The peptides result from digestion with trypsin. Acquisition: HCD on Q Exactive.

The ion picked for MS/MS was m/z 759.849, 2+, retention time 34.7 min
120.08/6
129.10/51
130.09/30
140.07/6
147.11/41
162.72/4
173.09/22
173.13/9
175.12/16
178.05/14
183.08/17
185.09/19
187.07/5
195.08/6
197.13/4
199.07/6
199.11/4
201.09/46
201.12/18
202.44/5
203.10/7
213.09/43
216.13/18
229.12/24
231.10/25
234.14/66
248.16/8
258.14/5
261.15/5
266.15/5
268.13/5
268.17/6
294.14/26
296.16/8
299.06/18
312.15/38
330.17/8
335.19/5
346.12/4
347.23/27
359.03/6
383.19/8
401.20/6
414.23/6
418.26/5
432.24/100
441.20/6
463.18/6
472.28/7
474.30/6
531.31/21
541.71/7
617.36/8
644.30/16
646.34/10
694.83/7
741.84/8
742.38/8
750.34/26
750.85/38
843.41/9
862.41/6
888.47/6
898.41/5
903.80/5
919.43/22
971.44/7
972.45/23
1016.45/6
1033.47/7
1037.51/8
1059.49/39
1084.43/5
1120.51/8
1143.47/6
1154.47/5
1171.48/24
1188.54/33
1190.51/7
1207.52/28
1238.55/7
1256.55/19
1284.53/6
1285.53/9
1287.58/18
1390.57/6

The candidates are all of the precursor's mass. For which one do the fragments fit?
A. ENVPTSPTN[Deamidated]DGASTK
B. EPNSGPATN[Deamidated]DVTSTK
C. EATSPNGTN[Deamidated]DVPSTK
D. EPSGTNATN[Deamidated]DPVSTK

Candidate C.

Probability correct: 95%
Peaks accounted for:
y1-18: 129.10
y1-17: 130.09
y1: 147.11
a2: 173.09
b2-18: 183.08
b2: 201.09
y2: 248.16
int DVP: 312.15
y3: 335.19
y4-18: 414.23
y4: 432.24
y5: 531.31
y6: 646.34
p-18^2+: 750.85
y8: 862.41
y9: 919.43
y10-17: 1016.45
y10: 1033.47